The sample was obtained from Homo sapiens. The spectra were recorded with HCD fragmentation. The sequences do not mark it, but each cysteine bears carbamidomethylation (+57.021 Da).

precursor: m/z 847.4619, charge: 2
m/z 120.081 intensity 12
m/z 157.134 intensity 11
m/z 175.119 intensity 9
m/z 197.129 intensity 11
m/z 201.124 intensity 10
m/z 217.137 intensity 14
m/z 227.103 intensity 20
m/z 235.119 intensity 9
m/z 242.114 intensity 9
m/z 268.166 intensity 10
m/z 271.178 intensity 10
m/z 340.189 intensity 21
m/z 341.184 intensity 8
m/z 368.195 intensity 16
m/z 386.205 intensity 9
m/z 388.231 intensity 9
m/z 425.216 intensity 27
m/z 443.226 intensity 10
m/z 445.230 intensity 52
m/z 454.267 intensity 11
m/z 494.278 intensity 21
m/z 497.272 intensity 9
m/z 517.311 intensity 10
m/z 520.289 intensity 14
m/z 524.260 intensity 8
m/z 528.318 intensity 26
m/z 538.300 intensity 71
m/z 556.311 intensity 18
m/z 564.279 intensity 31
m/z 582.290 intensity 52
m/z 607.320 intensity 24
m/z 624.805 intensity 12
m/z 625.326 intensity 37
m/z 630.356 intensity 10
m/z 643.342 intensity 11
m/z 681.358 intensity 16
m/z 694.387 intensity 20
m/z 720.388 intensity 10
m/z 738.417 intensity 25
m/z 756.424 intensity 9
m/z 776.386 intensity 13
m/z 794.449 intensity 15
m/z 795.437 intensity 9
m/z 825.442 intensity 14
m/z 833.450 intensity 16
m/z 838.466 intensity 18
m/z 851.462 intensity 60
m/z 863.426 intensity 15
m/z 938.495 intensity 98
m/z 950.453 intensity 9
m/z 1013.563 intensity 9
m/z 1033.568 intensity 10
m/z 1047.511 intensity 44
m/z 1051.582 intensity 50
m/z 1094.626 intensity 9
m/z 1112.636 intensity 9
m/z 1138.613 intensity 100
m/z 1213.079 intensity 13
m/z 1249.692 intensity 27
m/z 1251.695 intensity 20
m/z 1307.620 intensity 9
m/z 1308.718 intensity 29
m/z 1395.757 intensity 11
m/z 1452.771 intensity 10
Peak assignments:
201.124	y2-H2O+
227.103	internal PE
235.119	internal HP
340.189	internal PEL
368.195	b5-H2O+
386.205	b5+
425.216	b6-H2O+
443.226	b6+
445.230	y4+
528.318	a7+
538.300	b7-H2O+
556.311	b7+
564.279	y5-H2O+
582.290	y5+
625.326	b8-H2O+
643.342	b8+
681.358	y6+
738.417	b9-H2O+
756.424	b9+
794.449	y7+
825.442	b10-H2O+
833.450	y8-H2O+
851.462	y8+
938.495	y9+
1013.563	b12+
1033.568	y10-H2O+
1051.582	y10+
1094.626	b13-H2O+
1112.636	b13+
1138.613	y11+
1249.692	b14+
1251.695	y12+
1308.718	y13+
1395.757	y14+
1452.771	y15+
Possible identities: {"AGLGSGLSLSGLVHPELS": "99%"}
PTMs: none; Elemental formula: C74H124N20O25; Share of listed intensity explained: 71%; Cleavages seen: 12 of 17; Observed mass: 1692.909 Da; Residues the ladder does not order: A1-L3, P15-S18